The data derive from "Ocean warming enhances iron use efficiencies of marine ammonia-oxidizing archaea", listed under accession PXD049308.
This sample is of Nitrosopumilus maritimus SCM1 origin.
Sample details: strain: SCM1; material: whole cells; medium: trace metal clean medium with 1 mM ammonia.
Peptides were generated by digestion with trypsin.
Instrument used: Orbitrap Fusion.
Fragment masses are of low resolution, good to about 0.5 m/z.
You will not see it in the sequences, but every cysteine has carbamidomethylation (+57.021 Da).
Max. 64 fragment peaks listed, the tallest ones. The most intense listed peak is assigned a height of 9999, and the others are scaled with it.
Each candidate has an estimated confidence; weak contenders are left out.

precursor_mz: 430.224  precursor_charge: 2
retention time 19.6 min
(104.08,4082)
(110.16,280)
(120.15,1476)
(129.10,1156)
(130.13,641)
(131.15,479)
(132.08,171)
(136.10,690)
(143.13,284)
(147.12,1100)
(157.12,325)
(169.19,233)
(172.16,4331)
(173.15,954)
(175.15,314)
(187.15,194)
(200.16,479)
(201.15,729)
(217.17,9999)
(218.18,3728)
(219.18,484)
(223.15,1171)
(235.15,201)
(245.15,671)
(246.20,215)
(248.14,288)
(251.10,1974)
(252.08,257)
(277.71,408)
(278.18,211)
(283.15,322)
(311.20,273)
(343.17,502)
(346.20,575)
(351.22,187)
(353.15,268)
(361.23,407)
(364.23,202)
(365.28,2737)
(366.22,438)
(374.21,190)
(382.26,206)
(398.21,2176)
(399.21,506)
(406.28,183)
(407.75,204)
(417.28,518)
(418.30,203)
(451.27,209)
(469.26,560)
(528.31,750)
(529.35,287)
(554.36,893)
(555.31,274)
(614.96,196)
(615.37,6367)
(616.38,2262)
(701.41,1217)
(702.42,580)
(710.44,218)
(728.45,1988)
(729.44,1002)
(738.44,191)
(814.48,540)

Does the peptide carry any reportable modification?
Modifications to report: none.

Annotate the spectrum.
mz,ion
217.17,a2
615.37,y5
218.18,y2
365.28,y3
616.38,y5+i
728.45,y6
120.15,Imm-F
129.10,y1-18
147.12,y1
729.44,y6+i
528.31,y4
201.15,y2-17
136.10,Imm-Y
245.15,b2
200.16,y2-18
366.22,y3+i
529.35,y4+i
710.44,y6-18

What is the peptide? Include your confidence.
MISYFAK - 99%

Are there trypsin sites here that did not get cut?
There are none.

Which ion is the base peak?
That peak, m/z 217.17, is a2: the first 2 residues (MI), charge 1+, minus CO.

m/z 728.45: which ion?
For m/z 728.45, the assignment is y6: the last 6 residues (ISYFAK), charge 1+.

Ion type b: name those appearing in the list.
b2.